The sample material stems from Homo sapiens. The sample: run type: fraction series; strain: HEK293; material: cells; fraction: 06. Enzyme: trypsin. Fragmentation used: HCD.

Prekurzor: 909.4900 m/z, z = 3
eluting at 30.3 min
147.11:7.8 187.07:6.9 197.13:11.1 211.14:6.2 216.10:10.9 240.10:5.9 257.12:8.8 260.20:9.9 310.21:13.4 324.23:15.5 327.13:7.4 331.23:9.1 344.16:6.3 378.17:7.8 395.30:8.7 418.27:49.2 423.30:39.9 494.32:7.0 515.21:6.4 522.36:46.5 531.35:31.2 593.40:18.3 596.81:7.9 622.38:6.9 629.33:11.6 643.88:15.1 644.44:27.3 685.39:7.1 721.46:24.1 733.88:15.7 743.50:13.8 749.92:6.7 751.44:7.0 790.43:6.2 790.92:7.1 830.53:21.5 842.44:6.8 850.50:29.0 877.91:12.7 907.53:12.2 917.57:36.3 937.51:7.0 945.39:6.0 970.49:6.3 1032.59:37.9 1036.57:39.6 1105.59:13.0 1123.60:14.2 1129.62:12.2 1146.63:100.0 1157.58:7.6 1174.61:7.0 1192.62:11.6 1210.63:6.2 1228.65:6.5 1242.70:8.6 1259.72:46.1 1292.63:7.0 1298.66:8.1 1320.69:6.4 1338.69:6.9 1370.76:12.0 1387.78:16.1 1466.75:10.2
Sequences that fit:
1. VPILVAQEGESSQQLNDSSVIISALK as its M+1 isotope (prob. 90%)
PTMs: none | Formula: C118H201N31O42 | Calculated monoisotopic mass: 2724.4545 Da | Matched intensity: 81% | Protein match: Prostaglandin E synthase 2 (PTGES2, Q9H7Z7) | Neutral mass: 2725.448 Da (M+1 peak) | Order not fixed by the main ion series: V1-P2
Ion assignments: 147.11 -> y1 | 187.07 -> int EG | 197.13 -> b2 | 211.14 -> int PI | 216.10 -> int SQ | 257.12 -> int QQ | 260.20 -> y2 | 310.21 -> b3 | 324.23 -> int PIL | 331.23 -> y3 | 344.16 -> int SQQ | 395.30 -> a4 | 418.27 -> y4 | 423.30 -> b4 | 522.36 -> b5 | 531.35 -> y5 | 593.40 -> b6 | 644.44 -> y6 | 685.39 -> y13-H2O 2+ | 721.46 -> b7 | 743.50 -> y7 | 830.53 -> y8 | 850.50 -> b8 | 907.53 -> b9 | 917.57 -> y9 | 1032.59 -> y10 | 1036.57 -> b10 | 1105.59 -> b11-H2O | 1123.60 -> b11 | 1129.62 -> y11-NH3 | 1146.63 -> y11 | 1192.62 -> b12-H2O | 1210.63 -> b12 | 1242.70 -> y12-NH3 | 1259.72 -> y12 | 1320.69 -> b13-H2O | 1338.69 -> b13 | 1370.76 -> y13-NH3 | 1387.78 -> y13 | 1466.75 -> b14